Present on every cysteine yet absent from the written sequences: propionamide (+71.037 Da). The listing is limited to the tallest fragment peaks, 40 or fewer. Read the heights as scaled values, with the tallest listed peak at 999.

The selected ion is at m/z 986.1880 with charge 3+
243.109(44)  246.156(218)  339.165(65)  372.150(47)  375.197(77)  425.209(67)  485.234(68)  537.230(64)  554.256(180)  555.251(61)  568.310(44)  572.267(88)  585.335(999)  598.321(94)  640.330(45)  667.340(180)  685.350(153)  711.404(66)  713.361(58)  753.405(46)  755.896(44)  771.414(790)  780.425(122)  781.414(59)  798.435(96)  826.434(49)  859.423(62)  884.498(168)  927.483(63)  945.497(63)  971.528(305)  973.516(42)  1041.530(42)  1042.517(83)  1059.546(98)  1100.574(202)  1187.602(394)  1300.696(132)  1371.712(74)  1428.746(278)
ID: SINGAEIIFNPSATIGALSESLWPIEAR (very strong)
Modified residues: none
Elemental formula: C133H210N34O42
Matched intensity: 84%
Cleavages seen: 15 of 27
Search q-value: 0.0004
Source protein: Beta-ureidopropionase (UPB1, A7MBE8)
Position in protein: 246-273
Annotation:
243.109(44) [internal-NGA]  246.156(218) [y2]  339.165(65) [?]  372.150(47) [internal-NGAE]  375.197(77) [y3]  425.209(67) [?]  485.234(68) [?]  537.230(64) [?]  554.256(180) [b6-H2O]  555.251(61) [?]  568.310(44) [y5-NH3]  572.267(88) [b6]  585.335(999) [y5]  598.321(94) [?]  640.330(45) [?]  667.340(180) [b7-H2O]  685.350(153) [b7]  711.404(66) [?]  713.361(58) [?]  753.405(46) [y6-H2O]  755.896(44) [?]  771.414(790) [y6]  780.425(122) [b8-H2O]  781.414(59) [b8-NH3]  798.435(96) [b8]  826.434(49) [?]  859.423(62) [?]  884.498(168) [y7]  927.483(63) [?]  945.497(63) [b9]  971.528(305) [y8]  973.516(42) [?]  1041.530(42) [b10-H2O]  1042.517(83) [b10-NH3]  1059.546(98) [b10]  1100.574(202) [y9]  1187.602(394) [y10]  1300.696(132) [y11]  1371.712(74) [?]  1428.746(278) [y13]

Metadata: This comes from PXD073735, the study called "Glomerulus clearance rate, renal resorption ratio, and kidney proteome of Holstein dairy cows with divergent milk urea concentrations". Species of origin: Bos taurus. Sample conditions: strain: German Holstein; material: kidney cortex and medulla; medium: total mixed ration, 15% crude protein. Proteins were proteolysed with trypsin. Which instrument? Q Exactive HF.